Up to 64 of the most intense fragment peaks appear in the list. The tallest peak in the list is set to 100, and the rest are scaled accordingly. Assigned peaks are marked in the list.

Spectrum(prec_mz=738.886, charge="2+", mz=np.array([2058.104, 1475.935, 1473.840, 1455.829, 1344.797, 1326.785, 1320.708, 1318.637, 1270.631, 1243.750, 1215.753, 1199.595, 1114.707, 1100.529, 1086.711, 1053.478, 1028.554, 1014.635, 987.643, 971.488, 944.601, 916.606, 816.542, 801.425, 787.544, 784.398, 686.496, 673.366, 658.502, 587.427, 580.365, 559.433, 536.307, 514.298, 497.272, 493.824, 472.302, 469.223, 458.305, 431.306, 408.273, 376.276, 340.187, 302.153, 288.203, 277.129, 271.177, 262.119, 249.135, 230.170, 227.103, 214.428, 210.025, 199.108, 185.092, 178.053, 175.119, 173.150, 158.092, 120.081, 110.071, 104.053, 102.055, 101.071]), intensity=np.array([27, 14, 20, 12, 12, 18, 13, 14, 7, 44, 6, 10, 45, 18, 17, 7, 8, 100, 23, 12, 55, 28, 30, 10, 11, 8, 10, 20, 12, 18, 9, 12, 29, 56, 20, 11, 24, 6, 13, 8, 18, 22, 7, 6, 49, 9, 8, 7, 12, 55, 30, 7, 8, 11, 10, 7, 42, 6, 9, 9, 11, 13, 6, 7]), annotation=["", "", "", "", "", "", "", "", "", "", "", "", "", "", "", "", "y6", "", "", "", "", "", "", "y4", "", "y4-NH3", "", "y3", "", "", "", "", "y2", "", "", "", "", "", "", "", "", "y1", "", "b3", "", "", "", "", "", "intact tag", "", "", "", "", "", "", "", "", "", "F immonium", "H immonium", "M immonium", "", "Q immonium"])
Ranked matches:
1. LGMFNIQHC[+57.0215]K[+229.1629] (90%)
Mods: carbamidomethylation on C9 and a TMT 6/10/11-plex tag on K10; Intensity explained: 17%; Bond coverage: 6 of 9; Protein: Alpha-1-antitrypsin (SERPINA1, P01009); Protein positions: 248-257; Protein's organism: Homo sapiens; Neutral mass: 1475.757 Da

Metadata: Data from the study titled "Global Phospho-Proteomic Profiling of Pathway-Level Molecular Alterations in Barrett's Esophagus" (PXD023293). The sample derives from Homo sapiens. Sample conditions: material: esophageal biopsy; multiplexed: Barrett's esophagus, paired adjacent normal and non-Barrett's control biopsies. The digesting enzyme was trypsin. Run on Q Exactive HF-X. The peak lists were processed by MaxQuant, which moves fragments of known charge to their 1+ m/z.